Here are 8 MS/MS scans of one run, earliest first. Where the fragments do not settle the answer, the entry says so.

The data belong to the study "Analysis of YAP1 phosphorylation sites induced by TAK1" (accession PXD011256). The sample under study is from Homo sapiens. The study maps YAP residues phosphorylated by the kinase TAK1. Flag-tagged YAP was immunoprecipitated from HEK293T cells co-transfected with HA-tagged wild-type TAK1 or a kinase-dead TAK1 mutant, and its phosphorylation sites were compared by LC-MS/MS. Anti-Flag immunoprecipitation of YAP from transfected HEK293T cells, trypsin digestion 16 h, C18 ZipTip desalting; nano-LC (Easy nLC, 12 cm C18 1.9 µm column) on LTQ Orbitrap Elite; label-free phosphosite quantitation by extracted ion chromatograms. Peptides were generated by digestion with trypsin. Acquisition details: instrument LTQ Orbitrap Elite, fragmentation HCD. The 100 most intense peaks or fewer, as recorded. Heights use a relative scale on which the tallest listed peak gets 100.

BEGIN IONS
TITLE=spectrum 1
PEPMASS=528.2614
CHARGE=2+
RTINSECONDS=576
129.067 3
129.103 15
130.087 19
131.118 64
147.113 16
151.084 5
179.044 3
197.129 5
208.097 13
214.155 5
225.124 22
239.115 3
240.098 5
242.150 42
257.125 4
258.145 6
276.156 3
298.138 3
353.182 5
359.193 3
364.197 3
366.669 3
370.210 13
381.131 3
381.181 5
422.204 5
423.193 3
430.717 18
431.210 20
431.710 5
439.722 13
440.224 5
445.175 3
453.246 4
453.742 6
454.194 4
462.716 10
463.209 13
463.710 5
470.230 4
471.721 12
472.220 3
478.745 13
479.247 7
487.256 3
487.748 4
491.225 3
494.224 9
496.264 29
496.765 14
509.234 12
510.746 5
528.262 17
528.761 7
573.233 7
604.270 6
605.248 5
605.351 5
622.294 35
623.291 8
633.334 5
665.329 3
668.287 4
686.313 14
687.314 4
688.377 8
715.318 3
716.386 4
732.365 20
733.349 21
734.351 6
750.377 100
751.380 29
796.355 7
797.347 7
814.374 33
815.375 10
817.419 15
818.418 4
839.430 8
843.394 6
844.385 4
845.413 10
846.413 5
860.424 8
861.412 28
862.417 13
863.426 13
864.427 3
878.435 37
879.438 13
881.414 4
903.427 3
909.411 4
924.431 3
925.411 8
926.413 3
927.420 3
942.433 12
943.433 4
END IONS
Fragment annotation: none made
Potential peptides: unassigned

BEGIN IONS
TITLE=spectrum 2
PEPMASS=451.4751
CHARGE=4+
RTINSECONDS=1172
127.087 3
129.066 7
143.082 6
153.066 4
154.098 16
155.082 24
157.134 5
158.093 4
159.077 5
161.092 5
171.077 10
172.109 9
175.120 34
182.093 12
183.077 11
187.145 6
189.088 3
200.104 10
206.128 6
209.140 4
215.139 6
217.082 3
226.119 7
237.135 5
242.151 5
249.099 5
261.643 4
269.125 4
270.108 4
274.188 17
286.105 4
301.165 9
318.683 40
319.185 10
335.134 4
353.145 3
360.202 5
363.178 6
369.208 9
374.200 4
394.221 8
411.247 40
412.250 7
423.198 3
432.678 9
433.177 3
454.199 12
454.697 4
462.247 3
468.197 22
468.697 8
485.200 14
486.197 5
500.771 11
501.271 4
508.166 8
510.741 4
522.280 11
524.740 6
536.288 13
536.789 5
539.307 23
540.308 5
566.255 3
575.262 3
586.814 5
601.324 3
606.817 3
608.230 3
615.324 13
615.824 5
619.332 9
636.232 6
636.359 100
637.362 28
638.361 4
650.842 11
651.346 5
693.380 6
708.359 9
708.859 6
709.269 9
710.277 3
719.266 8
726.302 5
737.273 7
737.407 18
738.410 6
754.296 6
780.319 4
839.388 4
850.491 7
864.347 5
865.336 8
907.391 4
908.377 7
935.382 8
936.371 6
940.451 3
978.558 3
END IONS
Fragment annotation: none made
Potential peptides: unknown

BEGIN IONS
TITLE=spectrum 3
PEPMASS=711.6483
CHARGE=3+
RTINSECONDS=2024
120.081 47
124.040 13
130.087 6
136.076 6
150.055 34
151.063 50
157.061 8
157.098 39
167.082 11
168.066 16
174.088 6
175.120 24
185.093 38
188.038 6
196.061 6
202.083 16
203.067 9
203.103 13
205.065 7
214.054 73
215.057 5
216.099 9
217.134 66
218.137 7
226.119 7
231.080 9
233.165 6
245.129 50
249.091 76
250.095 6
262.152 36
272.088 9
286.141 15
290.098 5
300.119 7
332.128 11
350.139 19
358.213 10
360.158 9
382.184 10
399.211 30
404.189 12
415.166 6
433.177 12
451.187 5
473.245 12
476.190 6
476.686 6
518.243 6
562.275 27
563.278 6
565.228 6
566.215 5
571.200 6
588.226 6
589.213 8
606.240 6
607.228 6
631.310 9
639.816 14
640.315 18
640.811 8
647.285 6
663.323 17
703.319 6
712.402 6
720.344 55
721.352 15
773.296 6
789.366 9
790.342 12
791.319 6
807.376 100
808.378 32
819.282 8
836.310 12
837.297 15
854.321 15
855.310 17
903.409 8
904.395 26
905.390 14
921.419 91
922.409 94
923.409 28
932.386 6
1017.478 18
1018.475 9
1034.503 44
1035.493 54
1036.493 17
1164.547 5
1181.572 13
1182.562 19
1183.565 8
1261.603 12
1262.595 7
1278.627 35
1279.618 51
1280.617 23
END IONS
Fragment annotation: 120.081 = imm. F | 136.076 = imm. Y | 174.088 = internal NS-CO | 175.120 = y1 | 185.093 = b2-CH4SO | 202.083 = internal NS | 203.067 = internal SD | 203.103 = internal TT | 216.099 = internal TN | 217.134 = internal PF-CO | 218.137 = internal PF-CO isotope | 231.080 = b2-H2O | 245.129 = internal PF | 249.091 = b2 | 250.095 = b2 isotope | 262.152 = y2 | 272.088 = internal SSD-H2O | 286.141 = b3-CH4SO | 290.098 = internal SSD | 300.119 = internal SDP | 332.128 = b3-H2O | 350.139 = b3 | 358.213 = internal PFL | 360.158 = internal DPF | 382.184 = y3-NH3 | 399.211 = y3 | 404.189 = y7++ | 433.177 = b4-H2O | 451.187 = b4 | 562.275 = y4 | 563.278 = y4 isotope | 565.228 = b5 | 639.816 = y11++ | 640.315 = y11++ isotope | 640.811 = y11++ 2nd isotope | 663.323 = y5 | 703.319 = y6-NH3 | 720.344 = y6 | 721.352 = y6 isotope | 789.366 = y7-H2O | 790.342 = y7-NH3 | 807.376 = y7 | 808.378 = y7 isotope | 836.310 = b8-H2O | 837.297 = b8-NH3 | 854.321 = b8 | 903.409 = y8-H2O | 904.395 = y8-NH3 | 905.390 = y8-NH3 isotope | 921.419 = y8 | 1017.478 = y9-NH3 | 1018.475 = y9-NH3 isotope | 1034.503 = y9 | 1164.547 = y10-NH3 | 1181.572 = y10 | 1261.603 = y11-NH3 | 1262.595 = y11-NH3 isotope | 1278.627 = y11
Potential peptides:
#1 TM[Oxidation]TTNSSDPFLNSGTYHSR as its M+1 isotope, uncertain, 40%
#2 TM[Oxidation]TTN[Deamidated]SSDPFLNSGTYHSR, outside chance, 30%
#3 TM[Oxidation]TTNSSDPFLN[Deamidated]SGTYHSR, outside chance, 5%

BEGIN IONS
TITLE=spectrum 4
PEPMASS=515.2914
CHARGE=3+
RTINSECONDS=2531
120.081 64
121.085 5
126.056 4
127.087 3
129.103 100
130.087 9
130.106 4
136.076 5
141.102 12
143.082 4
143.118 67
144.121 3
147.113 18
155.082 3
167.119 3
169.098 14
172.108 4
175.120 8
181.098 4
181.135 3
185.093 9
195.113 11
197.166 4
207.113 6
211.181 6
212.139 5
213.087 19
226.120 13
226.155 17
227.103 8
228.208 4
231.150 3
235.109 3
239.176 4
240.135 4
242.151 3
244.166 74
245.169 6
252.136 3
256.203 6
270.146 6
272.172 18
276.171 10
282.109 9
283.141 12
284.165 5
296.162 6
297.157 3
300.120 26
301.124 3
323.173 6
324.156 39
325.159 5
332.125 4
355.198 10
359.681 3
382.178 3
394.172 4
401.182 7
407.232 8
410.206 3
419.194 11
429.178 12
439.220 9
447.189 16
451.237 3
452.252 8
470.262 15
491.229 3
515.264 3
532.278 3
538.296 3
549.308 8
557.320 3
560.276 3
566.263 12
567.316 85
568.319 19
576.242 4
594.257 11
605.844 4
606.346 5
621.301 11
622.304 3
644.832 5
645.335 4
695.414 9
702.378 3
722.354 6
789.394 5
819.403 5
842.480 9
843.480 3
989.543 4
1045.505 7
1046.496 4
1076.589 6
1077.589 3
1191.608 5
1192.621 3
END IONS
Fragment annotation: 120.081 = imm. F | 121.085 = imm. F isotope | 129.103 = y1-H2O | 130.087 = y1-NH3 | 130.106 = y1-H2O isotope | 147.113 = y1 | 226.155 = y2-H2O | 228.208 = a2 | 239.176 = b2-NH3 | 244.166 = y2 | 245.169 = y2 isotope | 256.203 = b2 | 282.109 = internal PDS-H2O | 284.165 = y5++ | 300.120 = internal PDS | 301.124 = internal PDS isotope | 324.156 = internal PPE | 325.159 = internal PPE isotope | 355.198 = y3-H2O | 382.178 = internal SFF | 447.189 = internal PDSF | 452.252 = y4-H2O | 470.262 = y4 | 538.296 = b5-NH3 | 549.308 = y5-H2O | 567.316 = y5 | 568.319 = y5 isotope | 594.257 = internal PDSFF | 644.832 = y11++ | 645.335 = y11++ isotope | 695.414 = y6 | 702.378 = b6 | 722.354 = internal PDSFFK | 842.480 = y7 | 843.480 = y7 isotope | 989.543 = y8 | 1076.589 = y9 | 1077.589 = y9 isotope | 1191.608 = y10 | 1192.621 = y10 isotope
Potential peptides:
#1 K[Methyl]LPDSFFKPPEPK, probable, 90%
Formula: C75H114N16O19
Bond coverage: 10 of 12

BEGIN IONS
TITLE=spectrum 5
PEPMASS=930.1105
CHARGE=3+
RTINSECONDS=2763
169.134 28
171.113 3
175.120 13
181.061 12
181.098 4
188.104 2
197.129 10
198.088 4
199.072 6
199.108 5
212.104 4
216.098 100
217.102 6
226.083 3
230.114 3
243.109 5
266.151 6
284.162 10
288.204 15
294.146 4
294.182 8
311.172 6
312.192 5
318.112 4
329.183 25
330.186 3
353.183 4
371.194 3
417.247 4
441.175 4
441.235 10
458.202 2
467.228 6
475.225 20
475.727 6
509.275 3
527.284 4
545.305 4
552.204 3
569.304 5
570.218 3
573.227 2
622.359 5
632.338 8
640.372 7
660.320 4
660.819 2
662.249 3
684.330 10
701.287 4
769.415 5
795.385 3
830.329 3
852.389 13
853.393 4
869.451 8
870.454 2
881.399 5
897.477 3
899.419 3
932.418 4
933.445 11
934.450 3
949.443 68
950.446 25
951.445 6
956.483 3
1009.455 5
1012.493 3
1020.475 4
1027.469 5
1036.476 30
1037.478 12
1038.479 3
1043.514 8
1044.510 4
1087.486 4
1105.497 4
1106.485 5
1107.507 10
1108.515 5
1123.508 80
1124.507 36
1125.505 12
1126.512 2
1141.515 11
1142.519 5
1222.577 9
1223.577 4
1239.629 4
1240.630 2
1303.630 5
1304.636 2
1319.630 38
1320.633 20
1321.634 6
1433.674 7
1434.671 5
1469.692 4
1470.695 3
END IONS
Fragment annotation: 169.134 = internal PV-CO | 171.113 = internal PT-CO | 175.120 = y1 | 181.098 = internal PT-H2O | 188.104 = a2 | 197.129 = internal PV | 198.088 = b2-H2O | 199.072 = b2-NH3 | 199.108 = internal PT | 212.104 = internal NP | 216.098 = b2 | 217.102 = b2 isotope | 230.114 = internal TQ | 243.109 = internal QN | 266.151 = internal PVS-H2O | 284.162 = internal PVS | 288.204 = y2 | 294.182 = internal LPT-H2O | 311.172 = b3-H2O | 312.192 = internal LPT | 318.112 = internal PGM[Dioxidation] | 329.183 = b3 | 330.186 = b3 isotope | 353.183 = internal LEQ-H2O | 371.194 = internal LEQ | 417.247 = y3 | 441.235 = internal PTLE | 475.225 = y8++ | 475.727 = y8++ isotope | 509.275 = b5-H2O | 527.284 = b5 | 545.305 = y4 | 622.359 = b6-H2O | 632.338 = y5 | 640.372 = b6 | 660.320 = y12++ | 660.819 = y12++ isotope | 662.249 = internal PGM[Dioxidation]SQE | 769.415 = b7 | 852.389 = y7 | 853.393 = y7 isotope | 897.477 = b8 | 932.418 = y8-NH3 | 949.443 = y8 | 950.446 = y8 isotope | 951.445 = y8 2nd isotope | 1012.493 = b9 | 1036.476 = y9 | 1037.478 = y9 isotope | 1038.479 = y9 2nd isotope | 1105.497 = y10-H2O | 1106.485 = y10-NH3 | 1123.508 = y10 | 1124.507 = y10 isotope | 1125.505 = y10 2nd isotope | 1126.512 = y10 3rd isotope | 1222.577 = y11 | 1223.577 = y11 isotope | 1319.630 = y12 | 1320.633 = y12 isotope | 1321.634 = y12 2nd isotope | 1433.674 = y13 | 1434.671 = y13 isotope | 1469.692 = b14 | 1470.695 = b14 isotope
Potential peptides:
#1 SQLPTLEQDGGTQNPVSSPGM[Dioxidation]SQELR, probable, 90%
Formula: C113H186N34O46S
Bond coverage: 19 of 25

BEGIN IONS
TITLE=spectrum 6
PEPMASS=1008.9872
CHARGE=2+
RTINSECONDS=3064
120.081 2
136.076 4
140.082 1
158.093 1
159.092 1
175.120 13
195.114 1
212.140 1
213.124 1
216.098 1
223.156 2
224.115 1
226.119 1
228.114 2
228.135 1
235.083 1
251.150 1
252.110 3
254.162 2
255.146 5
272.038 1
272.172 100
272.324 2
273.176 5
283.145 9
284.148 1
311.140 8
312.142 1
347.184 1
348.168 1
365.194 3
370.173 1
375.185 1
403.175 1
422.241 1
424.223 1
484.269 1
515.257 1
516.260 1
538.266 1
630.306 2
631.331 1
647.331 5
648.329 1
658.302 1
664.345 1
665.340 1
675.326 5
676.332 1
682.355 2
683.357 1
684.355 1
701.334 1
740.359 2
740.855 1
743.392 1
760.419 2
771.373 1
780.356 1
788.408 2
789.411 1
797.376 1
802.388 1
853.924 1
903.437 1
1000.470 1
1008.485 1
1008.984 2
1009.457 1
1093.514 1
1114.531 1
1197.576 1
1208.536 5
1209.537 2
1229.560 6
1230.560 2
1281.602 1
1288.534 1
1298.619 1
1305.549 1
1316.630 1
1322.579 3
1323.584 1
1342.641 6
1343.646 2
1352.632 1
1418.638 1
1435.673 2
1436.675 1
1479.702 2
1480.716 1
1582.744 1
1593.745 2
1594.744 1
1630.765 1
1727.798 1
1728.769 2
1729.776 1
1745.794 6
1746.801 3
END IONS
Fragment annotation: 120.081 = imm. F | 136.076 = imm. Y | 158.093 = y1-NH3 | 159.092 = imm. W | 175.120 = y1 | 223.156 = internal HI-CO | 224.115 = internal NH-CO | 228.135 = internal LN | 251.150 = internal HI | 252.110 = internal NH | 254.162 = y2-H2O | 255.146 = y2-NH3 | 272.172 = y2 | 273.176 = y2 isotope | 283.145 = a2 | 284.148 = a2 isotope | 311.140 = b2 | 312.142 = b2 isotope | 365.194 = internal LNH | 370.173 = y3-NH3 | 424.223 = b3 | 515.257 = y4 | 538.266 = b4 | 647.331 = a5 | 648.329 = a5 isotope | 658.302 = b5-NH3 | 675.326 = b5 | 676.332 = b5 isotope | 701.334 = y5 | 740.359 = y12++ | 740.855 = y12++ isotope | 760.419 = a6 | 788.408 = b6 | 789.411 = b6 isotope | 797.376 = y13++ | 802.388 = y6 | 853.924 = y14++ | 903.437 = b7 | 1000.470 = precursor-NH3++ | 1008.984 = precursor++ | 1114.531 = y9 | 1197.576 = b10-H2O | 1229.560 = y10 | 1230.560 = y10 isotope | 1298.619 = b11-H2O | 1316.630 = b11 | 1342.641 = y11 | 1343.646 = y11 isotope | 1479.702 = y12 | 1480.716 = y12 isotope | 1593.745 = y13 | 1594.744 = y13 isotope | 1630.765 = b13 | 1727.798 = b14-H2O | 1728.769 = b14-NH3 | 1729.776 = b14-NH3 isotope | 1745.794 = b14 | 1746.801 = b14 isotope
Potential peptides:
#1 YFLNHIDQTT[Dehydrated]TWQDPR, outside chance, 25%
#2 YFLNHIDQTTT[Dehydrated]WQDPR, outside chance, 25%
#3 YFLNHID[Dehydrated]QTTTWQDPR, outside chance, 20%
#4 YFLNHIDQT[Dehydrated]TTWQDPR, outside chance, 15%

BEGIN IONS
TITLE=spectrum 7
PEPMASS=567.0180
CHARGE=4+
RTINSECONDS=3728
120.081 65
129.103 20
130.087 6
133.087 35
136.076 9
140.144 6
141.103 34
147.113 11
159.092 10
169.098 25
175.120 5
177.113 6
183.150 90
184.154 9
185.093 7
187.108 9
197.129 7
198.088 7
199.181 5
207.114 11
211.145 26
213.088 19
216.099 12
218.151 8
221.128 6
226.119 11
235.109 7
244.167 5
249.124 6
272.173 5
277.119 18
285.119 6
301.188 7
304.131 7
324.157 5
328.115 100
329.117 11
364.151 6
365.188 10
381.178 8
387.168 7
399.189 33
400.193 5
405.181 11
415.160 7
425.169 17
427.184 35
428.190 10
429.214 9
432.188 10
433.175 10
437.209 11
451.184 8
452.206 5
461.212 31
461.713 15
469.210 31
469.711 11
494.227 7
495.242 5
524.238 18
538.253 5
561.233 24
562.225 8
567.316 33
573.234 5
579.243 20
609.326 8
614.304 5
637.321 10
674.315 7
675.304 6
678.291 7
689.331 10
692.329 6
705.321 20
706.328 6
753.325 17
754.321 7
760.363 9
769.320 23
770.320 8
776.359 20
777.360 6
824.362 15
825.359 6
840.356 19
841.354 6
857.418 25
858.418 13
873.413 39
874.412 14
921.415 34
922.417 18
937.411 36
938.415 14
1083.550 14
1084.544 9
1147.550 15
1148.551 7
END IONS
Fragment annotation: 120.081 = imm. F | 129.103 = y1-H2O | 130.087 = y1-NH3 | 147.113 = y1 | 159.092 = imm. W | 198.088 = b2-H2O | 216.099 = b2 | 218.151 = y2 | 226.119 = internal PAG | 285.119 = b3-H2O | 301.188 = y3-CH4SO | 328.115 = internal PDD | 329.117 = internal PDD isotope | 364.151 = internal SFE | 365.188 = y3 | 427.184 = internal PDDV | 428.190 = internal PDDV isotope | 432.188 = b4-H2O | 433.175 = b4-NH3 | 437.209 = y8-CH4SO++ | 451.184 = internal SSFE | 469.210 = y8++ | 469.711 = y8++ isotope | 494.227 = y4 | 524.238 = internal PDDVP | 561.233 = b5-H2O | 573.234 = internal PAGW[Dioxidation]E | 579.243 = b5 | 637.321 = internal PDDVPL | 674.315 = b6-H2O | 675.304 = b6-NH3 | 692.329 = b6 | 705.321 = y6-CH4SO | 706.328 = y6-CH4SO isotope | 769.320 = y6 | 770.320 = y6 isotope | 776.359 = y7-CH4SO | 777.360 = y7-CH4SO isotope | 840.356 = y7 | 841.354 = y7 isotope | 873.413 = y8-CH4SO | 874.412 = y8-CH4SO isotope | 937.411 = y8 | 938.415 = y8 isotope | 1083.550 = y10-CH4SO | 1084.544 = y10-CH4SO isotope | 1147.550 = y10 | 1148.551 = y10 isotope
Potential peptides:
#1 QSSFEIPDDVPLPAGW[Dioxidation]EM[Oxidation]AK, probable, 90%
Formula: C100H149N23O35S
Bond coverage: 11 of 19

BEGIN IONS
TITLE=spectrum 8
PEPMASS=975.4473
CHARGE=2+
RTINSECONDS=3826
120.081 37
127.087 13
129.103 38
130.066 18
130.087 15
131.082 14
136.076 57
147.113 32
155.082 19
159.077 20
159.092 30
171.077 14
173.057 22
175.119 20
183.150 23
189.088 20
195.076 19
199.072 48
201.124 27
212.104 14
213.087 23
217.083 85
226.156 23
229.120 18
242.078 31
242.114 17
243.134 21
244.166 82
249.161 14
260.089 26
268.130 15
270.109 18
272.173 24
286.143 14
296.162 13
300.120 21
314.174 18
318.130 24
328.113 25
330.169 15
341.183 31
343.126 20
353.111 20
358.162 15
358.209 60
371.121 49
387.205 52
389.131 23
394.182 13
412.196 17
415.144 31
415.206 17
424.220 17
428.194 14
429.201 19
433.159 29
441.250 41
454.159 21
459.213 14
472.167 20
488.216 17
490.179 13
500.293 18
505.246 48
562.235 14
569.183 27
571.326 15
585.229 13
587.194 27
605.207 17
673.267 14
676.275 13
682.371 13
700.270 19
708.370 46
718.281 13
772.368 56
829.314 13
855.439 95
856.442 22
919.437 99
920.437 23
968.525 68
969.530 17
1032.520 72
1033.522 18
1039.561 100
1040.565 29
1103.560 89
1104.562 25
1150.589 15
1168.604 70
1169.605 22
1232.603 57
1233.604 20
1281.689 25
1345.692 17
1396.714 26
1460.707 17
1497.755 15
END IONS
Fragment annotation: 120.081 = imm. F | 129.103 = y1-H2O | 130.087 = y1-NH3 | 147.113 = y1 | 173.057 = b2 | 226.156 = y2-H2O | 242.078 = b3-H2O | 244.166 = y2 | 260.089 = b3 | 268.130 = internal N[Ammonia-loss]AV | 296.162 = internal LEA-H2O | 300.120 = internal SET-H2O | 314.174 = internal LEA | 318.130 = internal SET | 330.169 = internal TDL | 341.183 = y3-NH3 | 358.162 = internal DLE | 358.209 = y3 | 371.121 = b4-H2O | 389.131 = b4 | 429.201 = internal DLEA | 433.159 = internal DSET | 441.250 = y4-CH4SO | 459.213 = internal ETDL | 472.167 = b5-H2O | 488.216 = y4-NH3 | 490.179 = b5 | 505.246 = y4 | 587.194 = b6-H2O | 605.207 = b6 | 708.370 = y7-CH4SO | 772.368 = y7 | 855.439 = y8-CH4SO | 856.442 = y8-CH4SO isotope | 919.437 = y8 | 920.437 = y8 isotope | 968.525 = y9-CH4SO | 969.530 = y9-CH4SO isotope | 1032.520 = y9 | 1033.522 = y9 isotope | 1039.561 = y10-CH4SO | 1040.565 = y10-CH4SO isotope | 1103.560 = y10 | 1104.562 = y10 isotope | 1168.604 = y11-CH4SO | 1169.605 = y11-CH4SO isotope | 1232.603 = y11 | 1233.604 = y11 isotope | 1281.689 = y12-CH4SO | 1345.692 = y12 | 1396.714 = y13-CH4SO | 1460.707 = y13 | 1497.755 = y14-CH4SO
Potential peptides:
#1 GDSETDLEALFN[Ammonia-loss]AVM[Oxidation]NPK, favoured, 70%